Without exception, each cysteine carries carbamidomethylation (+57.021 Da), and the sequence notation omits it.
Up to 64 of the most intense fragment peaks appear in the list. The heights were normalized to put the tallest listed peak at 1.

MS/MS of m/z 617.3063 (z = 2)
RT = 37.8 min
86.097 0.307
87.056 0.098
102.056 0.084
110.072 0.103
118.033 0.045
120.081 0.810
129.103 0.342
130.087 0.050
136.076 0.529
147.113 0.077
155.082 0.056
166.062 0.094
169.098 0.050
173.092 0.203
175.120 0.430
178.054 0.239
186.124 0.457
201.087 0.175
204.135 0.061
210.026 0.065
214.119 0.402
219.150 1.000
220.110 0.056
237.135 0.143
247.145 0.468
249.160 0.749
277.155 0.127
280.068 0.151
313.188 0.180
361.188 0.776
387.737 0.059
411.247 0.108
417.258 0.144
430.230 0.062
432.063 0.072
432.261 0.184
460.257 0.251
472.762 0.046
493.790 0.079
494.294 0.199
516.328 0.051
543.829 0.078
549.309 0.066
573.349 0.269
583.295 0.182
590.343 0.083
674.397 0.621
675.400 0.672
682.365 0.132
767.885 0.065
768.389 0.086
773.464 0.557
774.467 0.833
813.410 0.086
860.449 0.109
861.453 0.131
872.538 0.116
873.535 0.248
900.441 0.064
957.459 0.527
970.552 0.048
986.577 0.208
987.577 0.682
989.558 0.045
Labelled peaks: 175.120: y1 +R | 411.247: y3 +VH | 583.295: y5 +GD | 682.365: y6 +V | 813.410: y7 +M | 900.441: y8 +S | 957.459: y9 +G | 277.155: b2 +YI | 249.160: a2 | 86.097: imm L/I | 110.072: imm H | 136.076: imm Y
Best hit: YIGSMVGDVHR
Assignment confidence: 0.99
Modifications: none
Molecular formula: C53H84N16O16S
Calculated mass: 1232.5972 Da
Source protein: fructose-bisphosphatase (FBP, D8LLS2)
Location: 313-323
Measured neutral mass: 1232.598 Da
Order not fixed by the main ion series: Y1-I2, G7-D8, V9-H10
Likely also present: FVNVVTGVGGKR, 2+, precursor 616.86. Ions: 247.145: b2 | 361.188: b3 | 417.258: y4 | 460.257: b4 | 516.328: y5 | 573.349: y6 | 674.397: y7 | 773.464: y8 | 872.538: y9 | 986.577: y10

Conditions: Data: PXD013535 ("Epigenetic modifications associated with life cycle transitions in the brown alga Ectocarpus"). Biological source: Ectocarpus siliculosus. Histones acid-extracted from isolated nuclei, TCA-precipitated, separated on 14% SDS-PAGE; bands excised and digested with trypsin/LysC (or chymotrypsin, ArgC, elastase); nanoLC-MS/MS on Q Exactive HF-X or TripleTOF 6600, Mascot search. Sample conditions: strain: Ec32; material: histones from isolated nuclei; extract: acid-extracted histones, SDS-PAGE gel band, protease digest. The digestion used trypsin. Peptides were fragmented with HCD and the spectra were recorded on Q Exactive HF-X.